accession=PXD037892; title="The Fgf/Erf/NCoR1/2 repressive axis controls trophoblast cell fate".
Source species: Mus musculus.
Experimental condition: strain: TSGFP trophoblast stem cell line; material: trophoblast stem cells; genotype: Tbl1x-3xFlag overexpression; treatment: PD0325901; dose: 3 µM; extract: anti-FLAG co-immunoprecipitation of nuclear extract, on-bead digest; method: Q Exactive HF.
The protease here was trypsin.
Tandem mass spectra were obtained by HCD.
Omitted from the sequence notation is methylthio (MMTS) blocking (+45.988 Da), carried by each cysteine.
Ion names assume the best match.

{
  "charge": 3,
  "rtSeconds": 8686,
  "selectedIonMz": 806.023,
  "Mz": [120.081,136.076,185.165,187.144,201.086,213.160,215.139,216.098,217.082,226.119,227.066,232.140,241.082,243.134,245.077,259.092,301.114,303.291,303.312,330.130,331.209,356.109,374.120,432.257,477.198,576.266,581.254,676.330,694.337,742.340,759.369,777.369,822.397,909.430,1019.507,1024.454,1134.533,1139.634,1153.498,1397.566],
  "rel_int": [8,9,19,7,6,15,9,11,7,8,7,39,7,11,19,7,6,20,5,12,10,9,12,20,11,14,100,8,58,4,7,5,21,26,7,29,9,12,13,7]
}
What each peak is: 232.14 y2 | 331.21 y3 | 432.26 y4 | 581.25 y5 | 694.34 y6 | 822.40 y7 | 909.43 y8 | 1024.45 y9 | 1153.50 y10 | 1397.57 y12 | 213.16 b2 | 676.33 b6 | 1019.51 b9 | 1134.53 b10 | 759.37 b7-H2O | 185.17 a2 | 187.14 TL-CO internal | 215.14 TL internal | 216.10 SQ internal | 217.08 ED-CO internal | 227.07 ED-H2O internal | 241.08 EE-H2O internal | 243.13 LE internal | 245.08 ED internal | 259.09 EE internal | 301.11 GEN internal | 356.11 EDE-H2O internal | 374.12 EDE internal | 136.08 imm(Y)
Best candidate: VLGENYTLEDEEDSQICTVGR
Reliability: very strong, 99%
Mods: only the fixed ones
Elemental formula: C99H158N26O40S2
Monoisotopic mass: 2415.0570 Da
Share of listed intensity explained: 83%
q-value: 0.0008
Protein: 116 kDa U5 small nuclear ribonucleoprotein component (Eftud2, O08810)
Protein positions: 508-528
Taxon: Mus musculus
Neutral mass: 2415.047 Da
Stretches of unproven order: V1-L2, G3-Y6, T7-E9, G20-R21